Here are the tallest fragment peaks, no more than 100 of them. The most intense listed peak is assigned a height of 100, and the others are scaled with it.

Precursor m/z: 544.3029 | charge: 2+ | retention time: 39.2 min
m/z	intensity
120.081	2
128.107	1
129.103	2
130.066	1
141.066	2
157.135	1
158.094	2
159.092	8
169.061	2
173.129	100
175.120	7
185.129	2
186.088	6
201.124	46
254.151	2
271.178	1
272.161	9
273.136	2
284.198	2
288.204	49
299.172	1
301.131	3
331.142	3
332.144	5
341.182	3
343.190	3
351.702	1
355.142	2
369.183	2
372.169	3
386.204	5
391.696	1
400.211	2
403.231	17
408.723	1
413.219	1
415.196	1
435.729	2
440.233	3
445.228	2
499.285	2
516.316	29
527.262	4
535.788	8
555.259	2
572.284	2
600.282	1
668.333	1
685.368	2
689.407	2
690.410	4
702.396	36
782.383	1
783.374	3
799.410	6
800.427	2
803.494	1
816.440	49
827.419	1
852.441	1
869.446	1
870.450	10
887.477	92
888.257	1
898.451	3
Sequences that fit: {"SLANWLDLR": "99%"}
Calculated monoisotopic mass: 1086.5822 Da
Explained intensity: 90%
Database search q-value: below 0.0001
Source protein: Pyridine nucleotide-disulfide oxidoreductase (DVU_1613, Q72BM2)
Taxon: Nitratidesulfovibrio vulgaris
Residues whose order the peaks leave open: S1-L2
Matched peaks: {"a2": 173.129, "y7": 887.477, "y6": 816.440, "y2": 288.204, "b2": 201.124, "y5": 702.396, "y4": 516.316, "y3": 403.231, "y7-NH3": 870.450, "b3": 272.161, "Imm-W": 159.092, "prec-NH3 2+": 535.788, "y1": 175.120, "int(AN)": 186.088, "y6-NH3": 799.410, "b4": 386.204, "int(ANW)": 372.169, "b7-NH3": 783.374, "int(NW)": 301.131, "y5-NH3 2+": 343.190, "b5": 572.284, "b5-NH3": 555.259, "y1-NH3": 158.094, "y6-NH3 2+": 400.211, "int(NW-CO)": 273.136, "b3-H2O": 254.151, "y7-NH3 2+": 435.729, "b6": 685.368, "int(LA)": 185.129, "y4-NH3": 499.285, "int(LA-CO)": 157.135, "y5 2+": 351.702, "int(LAN)": 299.172, "b7-H2O": 782.383, "int(WLD)": 415.196, "y2-NH3": 271.178, "y6 2+": 408.723}

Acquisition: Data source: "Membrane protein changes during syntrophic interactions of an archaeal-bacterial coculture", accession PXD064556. The study covers Nitratidesulfovibrio vulgaris str. Hildenborough and Methanococcus maripaludis S2. The protein sample was treated with trypsin for digestion. The measurements used Orbitrap Exploris 480 as the mass spectrometer and HCD for fragmentation.